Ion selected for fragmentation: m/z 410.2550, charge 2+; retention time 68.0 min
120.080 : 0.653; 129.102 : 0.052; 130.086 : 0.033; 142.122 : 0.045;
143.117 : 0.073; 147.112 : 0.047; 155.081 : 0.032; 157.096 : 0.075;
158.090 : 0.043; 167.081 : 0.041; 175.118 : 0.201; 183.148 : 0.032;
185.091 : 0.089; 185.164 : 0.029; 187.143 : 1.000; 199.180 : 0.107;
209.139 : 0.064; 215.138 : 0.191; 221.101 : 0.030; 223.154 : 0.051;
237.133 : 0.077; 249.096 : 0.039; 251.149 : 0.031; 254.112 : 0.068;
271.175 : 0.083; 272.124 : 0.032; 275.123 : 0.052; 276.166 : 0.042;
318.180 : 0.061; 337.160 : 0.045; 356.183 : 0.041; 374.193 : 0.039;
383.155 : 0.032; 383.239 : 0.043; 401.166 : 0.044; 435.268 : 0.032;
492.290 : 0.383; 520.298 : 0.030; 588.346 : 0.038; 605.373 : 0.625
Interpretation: TLIGFLR
Confidence in the match: near certain, 98%
Next best: none in contention
PTMs: none | Theoretical neutral mass: 818.5014 Da | Matched intensity: 70% | Bonds covered: 4 of 6 | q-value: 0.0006 | From protein: U6 snRNA-associated Sm-like protein LSm1 (Lsm1, Q8VC85) | Position in protein: 27-33 | Species: Mus musculus | Observed mass: 818.495 Da | Order not shown by the fragments: T1-L2, F5-L6
Ions assigned:
m/z 120.080: imm. F
m/z 158.090: y1-NH3
m/z 175.118: y1
m/z 187.143: a2
m/z 215.138: b2
m/z 271.175: y2-NH3
m/z 318.180: int(IGF)
m/z 435.268: y3
m/z 492.290: y4
m/z 588.346: y5-NH3
m/z 605.373: y5
Likely co-fragmented peptide: SPSELFAQHIVTIVHHVK [z=5] - y1 147.112, b2 185.091, b3 272.124, y3 383.239, b4 401.166, y4 520.298

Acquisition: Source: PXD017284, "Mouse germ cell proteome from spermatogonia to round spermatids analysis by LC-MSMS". The sample was obtained from Mus musculus. Enzyme: trypsin. Spectra were recorded on Q Exactive HF using HCD fragmentation.